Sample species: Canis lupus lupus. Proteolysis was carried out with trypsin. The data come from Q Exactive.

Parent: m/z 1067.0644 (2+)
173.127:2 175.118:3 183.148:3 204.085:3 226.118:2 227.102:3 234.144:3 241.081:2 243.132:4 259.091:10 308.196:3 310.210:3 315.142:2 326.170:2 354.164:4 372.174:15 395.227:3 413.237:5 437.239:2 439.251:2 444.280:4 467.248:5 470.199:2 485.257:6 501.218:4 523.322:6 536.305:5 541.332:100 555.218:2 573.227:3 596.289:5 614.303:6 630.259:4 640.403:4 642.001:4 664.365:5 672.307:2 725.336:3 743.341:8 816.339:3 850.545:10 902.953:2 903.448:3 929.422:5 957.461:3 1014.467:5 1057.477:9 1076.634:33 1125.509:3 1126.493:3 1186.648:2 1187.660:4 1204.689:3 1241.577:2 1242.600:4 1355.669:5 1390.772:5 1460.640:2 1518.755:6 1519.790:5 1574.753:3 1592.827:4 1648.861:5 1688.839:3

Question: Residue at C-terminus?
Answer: K = lysine.

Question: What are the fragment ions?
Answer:
- y2+ +SK, 234.144
- y4+ +PI, 444.280
- y5+ +P, 541.332
- y6+ +V, 640.403
- y8+ +PL, 850.545
- y10+ +PE, 1076.634
- y11+ +Q, 1204.689
- y12+ +W, 1390.772
- y13+ +E, 1519.790
- y14+ +E, 1648.861
- b2+ +EE, 259.091
- b3+ +L, 372.174
- b4+ +I, 485.257
- b5+ +E, 614.303
- b6+ +E, 743.341
- b7+ +W, 929.422
- b8+ +Q, 1057.477
- y5-H2O+, 523.322
- y11-NH3+, 1187.660
- b2-H2O+, 241.081
- b3-H2O+, 354.164
- b4-H2O+, 467.248
- b5-H2O+, 596.289
- b6-H2O+, 725.336
- b13-H2O+, 1574.753
- int. QP, 226.118
- int. PE, 227.102
- int. EL, 243.132
- int. PPI, 308.196
- int. PLV, 310.210
- int. WQ, 315.142
- int. PPIS, 395.227
- int. PEPL, 437.239
- int. EPLV, 439.251
- int. PEPLV, 536.305
- int. EEWQ, 573.227

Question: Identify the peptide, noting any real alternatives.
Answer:
  EELIEEWQPEPLVPPISK [99%]

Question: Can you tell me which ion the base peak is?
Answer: The peak at m/z 541.332 is y5+: the last 5 residues (PPISK), charge 1+.

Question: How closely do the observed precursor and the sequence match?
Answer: The calculated m/z equals 1067.0593; accordingly, the error equals +4.7 ppm.